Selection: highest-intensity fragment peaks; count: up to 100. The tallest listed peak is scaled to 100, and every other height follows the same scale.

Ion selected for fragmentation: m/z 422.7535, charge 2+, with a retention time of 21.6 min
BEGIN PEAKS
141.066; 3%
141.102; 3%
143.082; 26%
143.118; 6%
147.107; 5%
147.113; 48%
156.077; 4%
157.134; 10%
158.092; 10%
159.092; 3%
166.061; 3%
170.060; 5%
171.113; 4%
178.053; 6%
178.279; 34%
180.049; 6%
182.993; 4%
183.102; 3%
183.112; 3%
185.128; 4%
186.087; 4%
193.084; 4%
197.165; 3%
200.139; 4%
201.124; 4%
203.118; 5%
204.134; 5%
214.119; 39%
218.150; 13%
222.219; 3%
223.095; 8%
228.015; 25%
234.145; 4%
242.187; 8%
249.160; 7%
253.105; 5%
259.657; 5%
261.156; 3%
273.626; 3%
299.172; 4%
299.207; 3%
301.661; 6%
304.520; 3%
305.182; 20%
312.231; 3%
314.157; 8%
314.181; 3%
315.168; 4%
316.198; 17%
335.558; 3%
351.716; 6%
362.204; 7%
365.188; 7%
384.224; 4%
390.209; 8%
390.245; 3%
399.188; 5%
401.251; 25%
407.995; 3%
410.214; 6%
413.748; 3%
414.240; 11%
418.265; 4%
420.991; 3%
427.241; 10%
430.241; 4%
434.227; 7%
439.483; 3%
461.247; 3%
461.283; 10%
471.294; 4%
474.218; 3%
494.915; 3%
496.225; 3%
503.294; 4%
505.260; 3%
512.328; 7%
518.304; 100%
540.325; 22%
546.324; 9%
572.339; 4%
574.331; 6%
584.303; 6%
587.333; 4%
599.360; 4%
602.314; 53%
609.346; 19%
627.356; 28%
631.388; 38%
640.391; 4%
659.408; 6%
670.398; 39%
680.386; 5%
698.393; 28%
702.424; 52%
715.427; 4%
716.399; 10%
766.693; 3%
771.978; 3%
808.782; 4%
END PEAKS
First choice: [Carbamyl]-VALGASRK, possible; [Carbamyl]-VAIGASRK, unlikely
The I/L forms fit the peaks equally well.
Neutral mass: 843.492 Da
Ions assigned for the first candidate: 518.304 = y(5), 702.424 = y(7), 147.113 = y(1), 670.398 = a(7), 214.119 = b(2), 631.388 = y(6), 698.393 = b(7), 143.082 = b(1), 316.198 = y(6)²⁺, 414.240 = prec-NH3²⁺, 461.283 = y(4), 351.716 = y(7)²⁺, 680.386 = b(7)-H2O, 259.657 = y(5)²⁺, 384.224 = b(4), 413.748 = prec-H2O²⁺, 390.245 = y(3), 299.207 = a(3)

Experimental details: Organisms in this study: Homo sapiens and Mus musculus. Proteolysis was carried out with trypsin. Precursors were fragmented using HCD; instrument: Orbitrap Fusion Lumos.